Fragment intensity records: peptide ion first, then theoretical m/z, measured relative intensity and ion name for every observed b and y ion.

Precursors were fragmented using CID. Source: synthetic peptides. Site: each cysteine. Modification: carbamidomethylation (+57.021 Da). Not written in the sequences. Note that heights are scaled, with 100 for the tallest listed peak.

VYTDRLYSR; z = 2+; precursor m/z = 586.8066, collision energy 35
175.1190 ... 5 y1 | 262.1510 ... 4 y2 | 263.1390 ... 6 b2 |
347.7034 ... 100 y5^2 | 364.1867 ... 1 b3 | 405.2169 ... 4 y6^2 |
425.2143 ... 18 y3 | 455.7407 ... 4 y7^2 | 479.2137 ... 5 b4 |
537.2723 ... 6 y8^2 | 538.2984 ... 19 y4 | 635.3148 ... 9 b5 |
694.3995 ... 3 y5 | 748.3988 ... 6 b6 | 910.4741 ... 1 y7 |
911.4622 ... 11 b7 | 998.4942 ... 14 b8

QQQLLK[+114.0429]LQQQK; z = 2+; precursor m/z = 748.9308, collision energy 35
257.1244 ... 10 b2 | 275.1714 ... 5 y2 | 385.1830 ... 17 b3 |
403.2299 ... 22 y3 | 427.2481 ... 2 b6^2 | 443.7589 ... 4 y6^2 |
483.7902 ... 9 b7^2 | 498.2671 ... 6 b4 | 500.3009 ... 5 y7^2 |
531.2885 ... 54 y4 | 547.8195 ... 11 b8^2 | 556.8430 ... 7 y8^2 |
611.3511 ... 28 b5 | 620.8723 ... 13 y9^2 | 644.3726 ... 100 y5 |
675.8781 ... 22 b10^2 | 684.9016 ... 20 y10^2 | 853.4890 ... 20 b6 |
886.5105 ... 91 y6 | 966.5731 ... 16 b7 | 999.5945 ... 42 y7 |
1094.6317 ... 15 b8 | 1112.6786 ... 11 y8 | 1222.6902 ... 6 b9 |
1240.7372 ... 10 y9 | 1350.7488 ... 3 b10 | 1368.7958 ... 3 y10

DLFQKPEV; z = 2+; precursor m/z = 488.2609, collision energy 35
229.1183 ... 51 b2 | 247.1288 ... 3 y2 | 300.6712 ... 2 y5^2 |
344.1816 ... 16 y3 | 365.2001 ... 5 b6^2 | 374.2054 ... 100 y6^2 |
376.1867 ... 35 b3 | 429.7214 ... 24 b7^2 | 430.7475 ... 55 y7^2 |
472.2766 ... 44 y4 | 504.2453 ... 13 b4 | 600.3351 ... 59 y5 |
632.3402 ... 7 b5 | 729.3930 ... 6 b6 | 747.4036 ... 98 y6 |
858.4356 ... 24 b7 | 860.4876 ... 8 y7